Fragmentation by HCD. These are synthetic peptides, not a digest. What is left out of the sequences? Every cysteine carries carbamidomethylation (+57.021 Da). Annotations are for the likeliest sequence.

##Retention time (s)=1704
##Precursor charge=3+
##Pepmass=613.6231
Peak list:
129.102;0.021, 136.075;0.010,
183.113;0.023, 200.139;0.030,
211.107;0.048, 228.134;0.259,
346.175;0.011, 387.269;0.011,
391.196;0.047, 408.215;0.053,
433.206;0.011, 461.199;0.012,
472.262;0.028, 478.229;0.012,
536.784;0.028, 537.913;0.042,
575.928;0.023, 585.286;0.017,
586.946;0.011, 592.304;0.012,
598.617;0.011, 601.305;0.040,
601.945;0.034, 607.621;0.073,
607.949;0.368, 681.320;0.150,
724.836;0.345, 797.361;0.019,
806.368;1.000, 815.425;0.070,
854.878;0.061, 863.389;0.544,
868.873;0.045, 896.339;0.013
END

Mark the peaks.
136.075 = immonium Y, 200.139 = a2, 211.107 = b2-NH3, 228.134 = b2, 387.269 = y3, 391.196 = b3, 408.215 = y7 2+, 461.199 = b4-NH3, 472.262 = y8 2+, 478.229 = b4, 536.784 = y9 2+, 537.913 = y13 3+, 575.928 = y14 3+, 592.304 = y10-H2O 2+, 601.305 = y10 2+, 607.621 = prec-H2O 3+, 607.949 = prec-NH3 3+, 681.320 = y11 2+, 724.836 = y12 2+, 797.361 = y13-H2O 2+, 806.368 = y13 2+, 815.425 = y7, 854.878 = y14-NH3 2+, 863.389 = y14 2+, 896.339 = b7

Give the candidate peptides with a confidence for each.
INYSCEEKPSEDLVR, 99%